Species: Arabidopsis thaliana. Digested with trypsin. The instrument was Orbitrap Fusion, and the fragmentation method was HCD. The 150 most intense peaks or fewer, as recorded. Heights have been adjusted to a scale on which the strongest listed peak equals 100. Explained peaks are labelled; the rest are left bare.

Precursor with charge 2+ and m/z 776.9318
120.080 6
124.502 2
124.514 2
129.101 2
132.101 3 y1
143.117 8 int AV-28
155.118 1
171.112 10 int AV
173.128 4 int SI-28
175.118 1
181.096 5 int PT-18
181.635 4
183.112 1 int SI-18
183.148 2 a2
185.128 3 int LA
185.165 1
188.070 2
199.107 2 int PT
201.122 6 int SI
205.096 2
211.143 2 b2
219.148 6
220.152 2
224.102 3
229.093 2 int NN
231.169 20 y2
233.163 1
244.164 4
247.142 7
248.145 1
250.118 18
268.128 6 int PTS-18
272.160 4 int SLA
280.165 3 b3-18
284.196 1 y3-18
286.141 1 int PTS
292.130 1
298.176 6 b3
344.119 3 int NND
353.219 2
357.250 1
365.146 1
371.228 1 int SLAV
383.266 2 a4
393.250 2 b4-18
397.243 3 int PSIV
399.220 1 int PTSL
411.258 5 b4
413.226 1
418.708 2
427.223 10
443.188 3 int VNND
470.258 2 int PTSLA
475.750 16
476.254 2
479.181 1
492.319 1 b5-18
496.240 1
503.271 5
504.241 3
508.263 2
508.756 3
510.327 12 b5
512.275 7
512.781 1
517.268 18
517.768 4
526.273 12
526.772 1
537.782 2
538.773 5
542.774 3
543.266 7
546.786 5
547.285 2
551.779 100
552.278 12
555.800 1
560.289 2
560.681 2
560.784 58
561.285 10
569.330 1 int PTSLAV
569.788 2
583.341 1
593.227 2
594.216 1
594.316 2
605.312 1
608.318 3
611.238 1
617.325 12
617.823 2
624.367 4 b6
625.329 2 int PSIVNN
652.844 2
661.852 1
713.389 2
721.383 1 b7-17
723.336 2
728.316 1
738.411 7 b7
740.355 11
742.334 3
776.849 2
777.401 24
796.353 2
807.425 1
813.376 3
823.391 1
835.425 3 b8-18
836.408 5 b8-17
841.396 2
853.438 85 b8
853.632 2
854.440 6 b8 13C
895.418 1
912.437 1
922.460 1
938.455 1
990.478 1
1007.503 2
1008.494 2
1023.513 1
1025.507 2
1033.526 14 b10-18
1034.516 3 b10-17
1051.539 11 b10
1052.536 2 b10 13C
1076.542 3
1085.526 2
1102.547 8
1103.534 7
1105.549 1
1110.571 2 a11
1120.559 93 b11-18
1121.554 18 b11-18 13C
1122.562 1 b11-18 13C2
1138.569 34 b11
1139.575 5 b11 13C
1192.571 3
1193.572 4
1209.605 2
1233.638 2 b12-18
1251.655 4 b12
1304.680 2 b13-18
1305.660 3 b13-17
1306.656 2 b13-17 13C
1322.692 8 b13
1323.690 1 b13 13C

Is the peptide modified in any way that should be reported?
No, none.

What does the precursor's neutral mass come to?
Mass (neutral) 1551.849 Da, computed as (m/z − 1.00728) × 2.

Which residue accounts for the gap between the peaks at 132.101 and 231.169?
With a residue mass of 99.068, valine (V) matches the gap of 99.068.

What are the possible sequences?
#1 LPSIVNNDPTSLAVL (confidence 0.85)
#2 PLSIVNNDPTSLAVL (confidence 0.15)
The order of two neighbouring residues is in doubt.

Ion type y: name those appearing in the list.
y1 and y2.

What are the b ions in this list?
b2, b3, b4, b5, b6, b7, b8, b10, b11, b12 and b13.

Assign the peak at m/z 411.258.
Peak at m/z 411.258, assigned b4: the first 4 residues (LPSI), charge 1+.